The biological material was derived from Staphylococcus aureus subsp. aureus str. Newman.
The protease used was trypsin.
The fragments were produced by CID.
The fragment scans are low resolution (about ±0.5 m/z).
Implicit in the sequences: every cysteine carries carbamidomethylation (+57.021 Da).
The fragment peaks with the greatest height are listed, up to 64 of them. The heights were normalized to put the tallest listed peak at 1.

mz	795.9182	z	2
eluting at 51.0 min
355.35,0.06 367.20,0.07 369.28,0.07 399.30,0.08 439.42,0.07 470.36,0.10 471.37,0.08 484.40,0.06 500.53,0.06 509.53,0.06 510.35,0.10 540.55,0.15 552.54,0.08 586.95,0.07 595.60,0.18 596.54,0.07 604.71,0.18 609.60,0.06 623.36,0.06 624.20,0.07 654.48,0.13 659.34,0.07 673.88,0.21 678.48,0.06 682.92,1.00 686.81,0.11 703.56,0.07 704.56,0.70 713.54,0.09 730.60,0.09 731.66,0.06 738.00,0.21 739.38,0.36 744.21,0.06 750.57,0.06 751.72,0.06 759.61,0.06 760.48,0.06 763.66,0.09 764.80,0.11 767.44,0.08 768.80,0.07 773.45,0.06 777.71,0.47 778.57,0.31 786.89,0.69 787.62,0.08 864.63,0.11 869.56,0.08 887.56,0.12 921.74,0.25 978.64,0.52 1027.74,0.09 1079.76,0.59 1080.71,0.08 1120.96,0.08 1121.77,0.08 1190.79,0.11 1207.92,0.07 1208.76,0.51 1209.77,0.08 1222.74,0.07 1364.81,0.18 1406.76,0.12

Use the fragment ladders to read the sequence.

Precursor (2+) at m/z 795.9182: neutral mass 1589.822 Da.

y ions: C-terminus first, starting mass water plus a proton (19.018):
y(n) 369.28: +350.26 = an unassigned stretch
y(n) 470.36: +101.08 = T
y(n) 704.56: +234.20 = perhaps A + Y, or F + S, or H + P, or M(+15.99) + S (order unknown)
y(n) 864.63: +160.07 = C(+57.02)
y(n) 921.74: +57.11 = G
y(n) 978.64: +56.90 = G
y(n) 1079.76: +101.12 = T
y(n) 1208.76: +129.00 = E
y(n) 1364.81: +156.05 = perhaps R, or G + V (order unknown)
MH+ exceeds the last y ion by 226.02, corresponding to perhaps E + P, or L/I + L/I (order unknown)

b ladder, starting at 1.007 for a proton, read from the N-terminus:
b(n) 887.56: +886.55 = an unassigned stretch
b(n) 1121.77: +234.21 = perhaps A + Y, or F + S, or H + P, or M(+15.99) + S (order unknown)
b(n) 1222.74: +100.97 = T
b(n) 1406.76: +184.02 = perhaps A + L/I, or P + S (order unknown)
MH+ - H2O - last b ion: 166.06 = an unassigned stretch

From these steps alone: [gap 226.02][gap 156.05]ETGGC[gap 234.21]T[gap 184.02][gap 166.06].

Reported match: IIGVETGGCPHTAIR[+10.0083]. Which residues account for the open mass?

- II: calculated 226.168, observed 226.02
- GV: calculated 156.090, observed 156.05
- PH: calculated 234.112, observed 234.21
- AI: calculated 184.121, observed 184.02
- R[+10.0083]: calculated 166.109, observed 166.06
Whole peptide: calculated 1589.822 Da, measured 1589.822.

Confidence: secure
Ions assigned:
  355.35 a4
  369.28 y3
  470.36 y4
  484.40 a5
  540.55 y10^2
  595.60 b6-H2O
  596.54 b6-H2O M+1
  654.48 y12^2
  682.92 y13^2
  704.56 y6
  730.60 y14-H2O^2
  739.38 y14^2
  786.89 precursor-H2O^2
  864.63 y7
  869.56 b9-H2O
  887.56 b9
  921.74 y8
  978.64 y9
  1079.76 y10
  1080.71 y10 M+1
  1121.77 b11
  1190.79 y11-H2O
  1208.76 y11
  1209.77 y11 M+1
  1222.74 b12
  1364.81 y13
  1406.76 b14